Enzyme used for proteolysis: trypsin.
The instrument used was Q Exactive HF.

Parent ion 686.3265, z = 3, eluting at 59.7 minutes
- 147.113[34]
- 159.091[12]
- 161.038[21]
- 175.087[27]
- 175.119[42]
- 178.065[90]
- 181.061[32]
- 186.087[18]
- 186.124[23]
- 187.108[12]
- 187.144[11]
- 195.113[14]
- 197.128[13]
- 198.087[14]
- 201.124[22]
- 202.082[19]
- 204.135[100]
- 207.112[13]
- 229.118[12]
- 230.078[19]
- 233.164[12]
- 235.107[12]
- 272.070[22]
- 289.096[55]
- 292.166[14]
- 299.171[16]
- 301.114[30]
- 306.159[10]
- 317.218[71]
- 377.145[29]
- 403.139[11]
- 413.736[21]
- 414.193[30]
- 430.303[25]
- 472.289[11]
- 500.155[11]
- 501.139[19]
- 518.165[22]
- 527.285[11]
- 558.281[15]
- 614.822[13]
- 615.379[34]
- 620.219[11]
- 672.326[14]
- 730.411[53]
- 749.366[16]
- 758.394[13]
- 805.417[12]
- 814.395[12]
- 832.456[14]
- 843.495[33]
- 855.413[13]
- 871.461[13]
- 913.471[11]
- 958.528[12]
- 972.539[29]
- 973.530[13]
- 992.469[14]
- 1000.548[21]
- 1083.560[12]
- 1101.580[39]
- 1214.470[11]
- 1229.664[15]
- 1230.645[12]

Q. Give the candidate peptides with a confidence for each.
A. C(cam)QNDFYKEELDGQILGK
Match confidence: high, 99%

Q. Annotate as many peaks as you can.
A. [(147.113, "y(1)"), (204.135, "y(2)"), (317.218, "y(3)"), (430.303, "y(4)"), (615.379, "y(6)"), (730.411, "y(7)"), (843.495, "y(8)"), (972.539, "y(9)"), (1101.580, "y(10)"), (1229.664, "y(11)"), (289.096, "b(2)"), (403.139, "b(3)"), (518.165, "b(4)"), (1214.470, "b(9)"), (186.124, "y(2)-H2O"), (187.108, "y(2)-NH3"), (413.736, "y(8)-NH3²⁺"), (1083.560, "y(10)-H2O"), (272.070, "b(2)-NH3"), (500.155, "b(4)-H2O"), (501.139, "b(4)-NH3"), (186.087, "internal GQ"), (201.124, "internal LD-CO"), (202.082, "internal ND-CO"), (229.118, "internal LD"), (230.078, "internal ND"), (292.166, "internal YK"), (299.171, "internal GQI"), (301.114, "internal DGQ"), (377.145, "internal NDF")]

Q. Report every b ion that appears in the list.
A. b2, b3, b4 and b9.

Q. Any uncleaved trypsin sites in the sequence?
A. The sequence shows 1: after K7.

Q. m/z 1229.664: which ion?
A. The peak at m/z 1229.664 is assigned to y(11), which represents the last 11 residues (KEELDGQILGK), charge 1+.

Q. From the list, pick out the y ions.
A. y1, y2, y3, y4, y6, y7, y8, y9, y10 and y11.